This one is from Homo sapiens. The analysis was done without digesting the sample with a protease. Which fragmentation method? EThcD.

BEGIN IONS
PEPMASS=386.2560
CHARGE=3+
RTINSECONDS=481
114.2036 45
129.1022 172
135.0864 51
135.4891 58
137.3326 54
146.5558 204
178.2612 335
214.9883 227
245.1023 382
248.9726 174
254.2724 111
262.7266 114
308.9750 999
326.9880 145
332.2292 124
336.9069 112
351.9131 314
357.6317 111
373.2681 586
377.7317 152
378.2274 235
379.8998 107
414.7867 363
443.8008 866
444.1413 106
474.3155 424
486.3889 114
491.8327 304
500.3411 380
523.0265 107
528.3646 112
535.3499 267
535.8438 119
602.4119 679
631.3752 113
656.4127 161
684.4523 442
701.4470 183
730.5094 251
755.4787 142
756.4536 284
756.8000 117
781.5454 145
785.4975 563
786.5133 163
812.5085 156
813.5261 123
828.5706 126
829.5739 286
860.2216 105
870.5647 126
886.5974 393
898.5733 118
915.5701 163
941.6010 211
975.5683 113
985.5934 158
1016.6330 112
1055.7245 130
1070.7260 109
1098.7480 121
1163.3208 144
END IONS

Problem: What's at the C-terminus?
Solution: G, glycine.

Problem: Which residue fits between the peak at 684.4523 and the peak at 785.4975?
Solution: Between the peaks lies a gap of 101.0452, matching threonine (T), for which the residue mass is 101.0477.

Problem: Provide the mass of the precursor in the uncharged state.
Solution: Neutral mass: 1155.746 Da; formula: (m/z − 1.00728) × 3.

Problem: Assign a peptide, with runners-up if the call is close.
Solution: AKRTKKVGIVG
ID confidence: confident

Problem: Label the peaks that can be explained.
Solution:
373.2681: c3
443.8008: c8^2
474.3155: c4
491.8327: b9^2
500.3411: c9^2
535.3499: z10^2
602.4119: c5
684.4523: z7
730.5094: c6
785.4975: z8
786.5133: z8+H
828.5706: c7-H
829.5739: c7
886.5974: c8
941.6010: z9
1098.7480: c10